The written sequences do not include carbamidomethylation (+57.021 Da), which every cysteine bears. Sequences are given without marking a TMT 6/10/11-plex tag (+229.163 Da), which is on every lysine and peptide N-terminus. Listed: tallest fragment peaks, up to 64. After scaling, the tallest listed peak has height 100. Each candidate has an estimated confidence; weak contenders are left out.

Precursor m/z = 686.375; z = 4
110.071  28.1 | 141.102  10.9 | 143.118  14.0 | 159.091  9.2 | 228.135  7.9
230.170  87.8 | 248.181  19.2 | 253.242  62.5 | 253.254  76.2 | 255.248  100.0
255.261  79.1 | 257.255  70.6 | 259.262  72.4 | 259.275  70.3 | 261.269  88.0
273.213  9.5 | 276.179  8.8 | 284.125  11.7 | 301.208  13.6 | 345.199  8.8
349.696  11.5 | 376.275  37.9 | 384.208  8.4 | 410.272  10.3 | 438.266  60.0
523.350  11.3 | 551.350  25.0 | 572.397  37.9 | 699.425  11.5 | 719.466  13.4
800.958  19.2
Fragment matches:
376.28  y1 +K
572.40  y3 +PV
800.96  y10²⁺
301.21  b1 +A
438.27  b2 +H
551.35  b3 +L
276.18  b3²⁺
349.70  b4²⁺ +M(+15.99)
384.21  b5-H2O²⁺
273.21  a1
410.27  a2
523.35  a3
284.13  int. PAD
110.07  imm H
159.09  imm W
230.17  whole tag
Shortlist: {"AHLM(+15.99)SEEVPADWDSKPVK": "90%"}
Modified residues: oxidation on M4
Theoretical neutral mass: 2741.4667 Da
Share of listed intensity explained: 36%
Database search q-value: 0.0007
Neutral mass: 2741.471 Da
Residues the ladder does not order: S5-V8, P9-K15, P16-V17

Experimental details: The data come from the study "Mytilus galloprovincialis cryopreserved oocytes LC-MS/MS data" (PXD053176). Biological source: Mytilus galloprovincialis. Conditions of this sample: material: oocytes; multiplexed conditions: seawater control, DMSO 1.5 M, ethylene glycol 1.5 M, each cryoprotectant with flash freezing or monitored slow freezing; fraction: 4. The protease used was trypsin. Instrument of acquisition: LTQ Orbitrap Elite.